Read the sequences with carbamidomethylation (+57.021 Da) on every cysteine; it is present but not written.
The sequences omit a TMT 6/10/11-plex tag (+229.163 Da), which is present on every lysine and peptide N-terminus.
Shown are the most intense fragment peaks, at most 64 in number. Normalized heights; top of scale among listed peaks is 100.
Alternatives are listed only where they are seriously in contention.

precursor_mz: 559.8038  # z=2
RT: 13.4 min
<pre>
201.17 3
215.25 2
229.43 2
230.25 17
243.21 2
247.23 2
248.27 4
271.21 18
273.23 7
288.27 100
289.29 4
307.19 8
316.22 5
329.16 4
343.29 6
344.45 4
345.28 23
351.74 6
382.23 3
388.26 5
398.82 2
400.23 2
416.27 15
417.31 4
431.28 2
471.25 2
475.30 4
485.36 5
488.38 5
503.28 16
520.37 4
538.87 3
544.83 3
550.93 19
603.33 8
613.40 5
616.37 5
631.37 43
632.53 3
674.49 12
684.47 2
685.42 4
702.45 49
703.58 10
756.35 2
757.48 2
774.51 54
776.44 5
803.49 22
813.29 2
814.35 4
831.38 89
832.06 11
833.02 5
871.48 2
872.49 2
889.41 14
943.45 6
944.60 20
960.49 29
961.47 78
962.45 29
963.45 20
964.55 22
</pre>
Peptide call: DASQAELR
Reliability: near certain
Mods: only the fixed ones
Chemical formula: C43[13C]4H80N13[15N]O17
Monoisotopic mass: 1117.5930 Da
Bonds covered: 7 of 7
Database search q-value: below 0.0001
Neutral mass: 1117.593 Da
Residues the ladder does not order: none
Identified fragments:
y2: 288.27
y3: 417.31
y4: 488.38
y5: 616.37
y7: 774.51
b1: 345.28
b2: 416.27
b3: 503.28
b4: 631.37
b5: 702.45
b6: 831.38
b7: 944.60
y2-NH3: 271.21
y3-NH3: 400.23
y4-NH3: 471.25
b3-H2O: 485.36
b4-H2O: 613.40
b5-H2O: 684.47
b6-NH3: 814.35
a2: 388.26
a3: 475.30
a6: 803.49
precursor-H2O^2: 550.93
b4 M+1: 632.53

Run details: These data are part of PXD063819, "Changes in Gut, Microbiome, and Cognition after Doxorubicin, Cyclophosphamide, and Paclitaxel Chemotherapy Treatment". The sample is from Mus musculus. Peptides were produced with trypsin as the protease. The spectra were recorded on Orbitrap Eclipse. Fragment tolerance: 0.5 m/z.